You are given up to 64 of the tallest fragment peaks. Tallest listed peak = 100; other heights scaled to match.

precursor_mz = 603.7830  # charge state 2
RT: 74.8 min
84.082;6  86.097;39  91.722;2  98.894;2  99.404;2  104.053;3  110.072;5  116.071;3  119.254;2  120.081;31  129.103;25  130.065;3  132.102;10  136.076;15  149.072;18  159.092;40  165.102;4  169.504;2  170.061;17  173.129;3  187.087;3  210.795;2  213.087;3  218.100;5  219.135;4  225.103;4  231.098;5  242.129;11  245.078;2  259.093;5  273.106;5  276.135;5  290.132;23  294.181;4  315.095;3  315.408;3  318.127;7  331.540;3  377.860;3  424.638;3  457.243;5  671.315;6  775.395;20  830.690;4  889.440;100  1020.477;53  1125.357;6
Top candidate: WMNGDRIDSL (prob. 0.99)
Modifications: none; Calculated mass: 1205.5499 Da; Precursor mass error: +1.3 ppm; Matched intensity: 56%; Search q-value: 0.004; Protein: Clusterin (CLU, P10909); Residues: 153-162; Taxon: Homo sapiens; Neutral mass: 1205.551 Da; Residues the ladder does not order: G4-D8
What each peak is:
y8: 889.440
y9: 1020.477
immonium W: 159.092
immonium L/I: 86.097
a2: 290.132
y7: 775.395
y1: 132.102
b2: 318.127
y2: 219.135
immonium M: 104.053

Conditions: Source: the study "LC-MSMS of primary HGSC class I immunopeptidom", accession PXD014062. Material from Homo sapiens was analysed. Conditions of this sample: material: ovarian tumor tissue; clinical group: high-grade serous ovarian carcinoma; extract: MHC class I immunoprecipitated peptides (W6/32). The peptides under study were measured in the absence of a protease digestion step. Mass spectrometer: Q Exactive HF.